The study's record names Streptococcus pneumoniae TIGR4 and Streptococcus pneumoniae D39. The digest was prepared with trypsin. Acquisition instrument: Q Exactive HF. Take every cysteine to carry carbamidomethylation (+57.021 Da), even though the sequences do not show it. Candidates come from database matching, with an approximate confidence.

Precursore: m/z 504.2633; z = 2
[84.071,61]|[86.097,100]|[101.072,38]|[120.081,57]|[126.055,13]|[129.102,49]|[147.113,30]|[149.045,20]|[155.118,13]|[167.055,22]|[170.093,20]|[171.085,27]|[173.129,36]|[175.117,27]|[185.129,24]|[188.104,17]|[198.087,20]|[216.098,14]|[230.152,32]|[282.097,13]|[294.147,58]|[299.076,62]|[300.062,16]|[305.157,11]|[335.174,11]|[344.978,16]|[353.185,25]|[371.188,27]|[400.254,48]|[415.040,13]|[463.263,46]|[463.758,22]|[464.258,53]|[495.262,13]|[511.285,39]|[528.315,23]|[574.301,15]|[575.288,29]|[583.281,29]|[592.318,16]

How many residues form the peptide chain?
Length: 9 residues.

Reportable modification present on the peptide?
Reportable modification: yes; oxidation on M8.

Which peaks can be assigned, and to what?
147.113 y1
294.147 y2
464.258 y4
592.318 y5
216.098 b2
129.102 y1-H2O
230.152 y2-CH4SO
400.254 y4-CH4SO
528.315 y5-CH4SO
575.288 y5-NH3
198.087 b2-H2O
583.281 b6-H2O
101.072 a1
188.104 a2
495.262 precursor-H2O²⁺
86.097 imm L/I

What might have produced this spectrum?
QSSIQGIM(ox)K (confidence 0.99)

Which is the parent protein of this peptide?
UDP-glucose 6-dehydrogenase (cps2K, Q9ZIH8, Streptococcus pneumoniae), residues 338 to 346.

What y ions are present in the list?
y1, y2, y4 and y5.